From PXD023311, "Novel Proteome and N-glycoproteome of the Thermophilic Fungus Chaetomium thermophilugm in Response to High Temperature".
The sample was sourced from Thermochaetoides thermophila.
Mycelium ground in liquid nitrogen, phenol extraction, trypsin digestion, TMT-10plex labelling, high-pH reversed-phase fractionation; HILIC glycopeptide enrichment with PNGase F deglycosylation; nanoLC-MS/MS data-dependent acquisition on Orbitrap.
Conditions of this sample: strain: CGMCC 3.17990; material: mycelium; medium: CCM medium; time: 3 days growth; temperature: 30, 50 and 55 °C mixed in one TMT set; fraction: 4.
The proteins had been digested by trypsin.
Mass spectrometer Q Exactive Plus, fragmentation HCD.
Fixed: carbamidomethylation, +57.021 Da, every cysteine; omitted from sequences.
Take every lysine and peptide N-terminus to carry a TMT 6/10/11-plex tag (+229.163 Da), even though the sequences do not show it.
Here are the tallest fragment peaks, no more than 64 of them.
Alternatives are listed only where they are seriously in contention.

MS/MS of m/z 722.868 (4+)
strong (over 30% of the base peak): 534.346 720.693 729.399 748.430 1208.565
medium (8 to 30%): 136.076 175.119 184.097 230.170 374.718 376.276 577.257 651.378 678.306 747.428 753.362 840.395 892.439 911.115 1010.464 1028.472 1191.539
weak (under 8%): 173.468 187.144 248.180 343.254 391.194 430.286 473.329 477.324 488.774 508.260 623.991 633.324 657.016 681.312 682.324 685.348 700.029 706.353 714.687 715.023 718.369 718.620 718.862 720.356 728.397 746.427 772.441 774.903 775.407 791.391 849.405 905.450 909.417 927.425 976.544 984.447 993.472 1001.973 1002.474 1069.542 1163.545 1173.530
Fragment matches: {"175.119": "y1+ +R", "391.194": "y3+ +TD", "577.257": "y5+ +GE", "678.306": "y6+ +T", "791.391": "y7+ +I", "892.439": "y8+ +T", "720.693": "y18+++", "849.405": "y22+++", "343.254": "b1+ +L", "430.286": "b2+ +S", "729.399": "b5+ +PSD", "718.369": "parent-H2O++++", "230.170": "tag ion", "718.620": "parent-H2O++++ iso1"}
Hits:
- LSPSDPNKTESSSSVTITGETDR + a sodium ion in place of a proton (+21.982 Da) (site open) - weak
Neutral mass: 2887.443 Da